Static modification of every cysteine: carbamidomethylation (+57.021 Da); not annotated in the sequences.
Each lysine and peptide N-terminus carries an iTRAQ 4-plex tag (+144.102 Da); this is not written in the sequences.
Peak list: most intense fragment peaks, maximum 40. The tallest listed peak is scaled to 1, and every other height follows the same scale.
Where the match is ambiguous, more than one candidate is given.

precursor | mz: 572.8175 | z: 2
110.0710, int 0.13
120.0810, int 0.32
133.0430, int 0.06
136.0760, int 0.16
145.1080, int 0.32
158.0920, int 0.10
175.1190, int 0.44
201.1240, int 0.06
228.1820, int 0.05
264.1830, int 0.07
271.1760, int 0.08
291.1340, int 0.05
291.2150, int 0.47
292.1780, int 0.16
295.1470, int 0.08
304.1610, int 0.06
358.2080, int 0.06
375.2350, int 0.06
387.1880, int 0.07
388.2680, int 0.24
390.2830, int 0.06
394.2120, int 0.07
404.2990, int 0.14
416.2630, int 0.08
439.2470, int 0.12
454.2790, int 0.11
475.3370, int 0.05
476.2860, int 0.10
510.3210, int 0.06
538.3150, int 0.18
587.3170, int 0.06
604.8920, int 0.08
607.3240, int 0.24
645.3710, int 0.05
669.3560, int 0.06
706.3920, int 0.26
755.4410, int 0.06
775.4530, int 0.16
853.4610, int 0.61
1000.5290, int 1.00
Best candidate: FFVMTSLR [confident, 99%]
Modified residues: only the fixed ones; Elemental formula: C51[13C]3H85N12[15N]O12S; Monoisotopic mass: 1143.6232 Da; Share of listed intensity explained: 50%; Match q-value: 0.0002; Taxon: Mus musculus
Identified fragments:
- 120.0810: imm F
- 145.1080: tag ion
- 158.0920: y1-NH3
- 175.1190: y1
- 201.1240: int. SL
- 264.1830: a1
- 271.1760: y2-NH3
- 292.1780: b1
- 358.2080: y3-NH3
- 375.2350: y3
- 439.2470: b2
- 476.2860: y4
- 510.3210: a3
- 538.3150: b3
- 607.3240: y5
- 669.3560: b4
- 706.3920: y6
- 853.4610: y7

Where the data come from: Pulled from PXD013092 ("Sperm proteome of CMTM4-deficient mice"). In terms of species, the sample is from Mus musculus. Conditions of this sample: material: sperm; itraq mix: Cmtm4 knockout and wild type. The digestion used trypsin. MS instrument: Q Exactive.